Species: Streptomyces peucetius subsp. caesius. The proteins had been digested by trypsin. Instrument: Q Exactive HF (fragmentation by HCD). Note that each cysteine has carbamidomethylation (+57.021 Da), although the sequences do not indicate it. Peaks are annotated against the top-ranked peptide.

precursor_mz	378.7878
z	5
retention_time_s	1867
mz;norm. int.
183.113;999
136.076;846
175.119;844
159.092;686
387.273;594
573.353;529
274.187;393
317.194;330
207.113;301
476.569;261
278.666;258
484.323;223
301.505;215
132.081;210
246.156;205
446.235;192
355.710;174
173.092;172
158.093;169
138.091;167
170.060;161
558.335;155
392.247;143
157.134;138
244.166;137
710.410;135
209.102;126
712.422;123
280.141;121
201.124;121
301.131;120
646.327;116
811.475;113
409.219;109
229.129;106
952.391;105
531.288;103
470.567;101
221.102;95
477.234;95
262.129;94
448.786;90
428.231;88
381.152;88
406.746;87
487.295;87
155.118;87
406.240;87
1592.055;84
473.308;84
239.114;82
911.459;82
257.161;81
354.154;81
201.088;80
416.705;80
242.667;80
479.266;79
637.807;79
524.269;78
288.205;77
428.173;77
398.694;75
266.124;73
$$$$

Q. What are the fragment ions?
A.
175.119: y1
274.187: y2
387.273: y3
573.353: y4
710.410: y5
355.710: y5^2
476.569: y11^3
158.093: y1-NH3
257.161: y2-NH3
278.666: y4-NH3^2
201.124: a2
173.092: internal AE-CO
201.088: internal AE
209.102: internal HA
266.124: internal HQ
301.131: internal YH
381.152: internal HQD
136.076: imm. Y
159.092: imm. W

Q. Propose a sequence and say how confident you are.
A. EVAYHQDHAEHWLVR - confident, 99%

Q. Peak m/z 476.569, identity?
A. m/z 476.569: y11^3, the last 11 residues (HQDHAEHWLVR), charge 3+.